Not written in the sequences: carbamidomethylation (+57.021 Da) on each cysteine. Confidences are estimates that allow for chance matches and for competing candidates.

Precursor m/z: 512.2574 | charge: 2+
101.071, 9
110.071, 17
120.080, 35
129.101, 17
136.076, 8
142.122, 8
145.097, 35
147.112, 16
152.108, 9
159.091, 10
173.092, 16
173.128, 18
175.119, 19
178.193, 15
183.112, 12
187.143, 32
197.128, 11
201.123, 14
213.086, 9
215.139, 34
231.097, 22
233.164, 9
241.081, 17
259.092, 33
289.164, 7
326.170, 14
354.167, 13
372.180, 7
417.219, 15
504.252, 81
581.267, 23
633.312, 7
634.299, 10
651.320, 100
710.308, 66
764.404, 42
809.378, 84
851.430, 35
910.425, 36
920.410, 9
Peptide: LTVEENYR (confident, 99%)
Calculated monoisotopic mass: 1022.5033 Da
Share of listed intensity explained: 32%
Bonds covered: 5 of 7
Marked peaks: Y immonium 136.08, y1 175.12, a2 187.14, b2-H2O 197.13, b2 215.14, y4 581.27, y5 710.31, y6 809.38, y7 910.43
Probably mixed in: EEIFSQNR (2+, m/z 511.75): b2 259.09, y2 289.16, y3 417.22, y4 504.25, y5 651.32, y6 764.40

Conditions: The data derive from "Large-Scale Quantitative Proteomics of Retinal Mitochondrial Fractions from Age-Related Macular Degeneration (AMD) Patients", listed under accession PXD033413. Species sampled: Homo sapiens. Sample conditions: material: retinal pigment epithelium, organelle-enriched fraction; clinical group: no AMD (Minnesota Grading System stage 1). The protein sample was treated with trypsin for digestion. The peptides were measured on Orbitrap Fusion Lumos.